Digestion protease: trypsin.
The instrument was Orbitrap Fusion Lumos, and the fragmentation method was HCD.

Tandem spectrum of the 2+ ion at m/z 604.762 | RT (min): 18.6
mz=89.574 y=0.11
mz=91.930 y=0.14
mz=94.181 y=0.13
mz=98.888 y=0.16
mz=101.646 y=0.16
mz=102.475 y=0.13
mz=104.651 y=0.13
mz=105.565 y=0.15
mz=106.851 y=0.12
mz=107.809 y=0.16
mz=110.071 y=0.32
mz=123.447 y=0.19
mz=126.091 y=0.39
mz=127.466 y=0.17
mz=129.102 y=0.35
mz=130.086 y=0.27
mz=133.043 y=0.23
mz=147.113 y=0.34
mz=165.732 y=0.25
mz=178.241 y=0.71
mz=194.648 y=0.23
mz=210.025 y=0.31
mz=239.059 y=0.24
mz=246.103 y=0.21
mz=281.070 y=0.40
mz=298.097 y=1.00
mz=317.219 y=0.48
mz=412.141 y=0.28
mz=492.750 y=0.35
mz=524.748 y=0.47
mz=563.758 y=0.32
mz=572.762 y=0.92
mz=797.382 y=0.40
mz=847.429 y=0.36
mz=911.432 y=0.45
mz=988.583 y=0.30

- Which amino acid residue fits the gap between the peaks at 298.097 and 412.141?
  The distance between the peaks is 114.044, which fits the residue mass of asparagine (N), 114.043.

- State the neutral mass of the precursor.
  Take the m/z, subtract 1.00728, multiply what remains by 2, and you get 1207.509 Da.

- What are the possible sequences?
  C[Carbamidomethyl]HNFGM[Oxidation]EK[Acetyl]K (90%)

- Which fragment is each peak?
  imm. H 110.071, imm. K(ac)-NH3 126.091, y1-H2O 129.102, y1-NH3 130.086, a1 133.043, y1 147.113, b2 298.097, y2 317.219, b3 412.141, y8-CH4SO²⁺ 492.750, y8²⁺ 524.748, prec-CH4SO²⁺ 572.762, y6 797.382, y7-CH4SO 847.429, y7 911.432

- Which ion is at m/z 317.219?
  For m/z 317.219, the assignment is y2: the last 2 residues (KK), charge 1+.

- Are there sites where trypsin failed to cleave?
  The peptide contains none.